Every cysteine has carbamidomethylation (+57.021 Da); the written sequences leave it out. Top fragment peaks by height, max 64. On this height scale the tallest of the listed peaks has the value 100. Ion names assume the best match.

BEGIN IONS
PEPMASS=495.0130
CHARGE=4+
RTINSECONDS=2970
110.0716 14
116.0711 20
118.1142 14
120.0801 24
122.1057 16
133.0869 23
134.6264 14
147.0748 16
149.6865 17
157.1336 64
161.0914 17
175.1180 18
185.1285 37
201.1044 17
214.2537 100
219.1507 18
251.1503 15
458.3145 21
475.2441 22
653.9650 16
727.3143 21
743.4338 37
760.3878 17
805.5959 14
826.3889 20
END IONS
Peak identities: 175.1180 (y1 +R), 475.2441 (y3 +WN), 727.3143 (y5 +HD), 826.3889 (y6 +V), 185.1285 (b2 +AL), 157.1336 (a2), 110.0716 (imm. H)
Likeliest peptide: ALTSSGLASLHLVHDWNR
Conf.: 90%
Alternative assignments: nothing close
Modified residues: none | Precursor mass error: +0.0 ppm | Bond coverage: 5 of 17 | Protein: Phospho-2-dehydro-3-deoxyheptonate aldolase AroG (aroG, O53512) | Protein's organism: Mycobacterium tuberculosis | Residues the ladder does not order: A1-L2, T3-L12, H14-D15, W16-N17

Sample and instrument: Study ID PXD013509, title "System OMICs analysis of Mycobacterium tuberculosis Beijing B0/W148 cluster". The sample under study is from Mycobacterium tuberculosis. Sample conditions: material: cells; medium: Middlebrook 7H9 with OADC; extract: whole-cell lysate, in-gel trypsin digest. Enzymatic digestion was performed using trypsin. These spectra were measured on Q Exactive.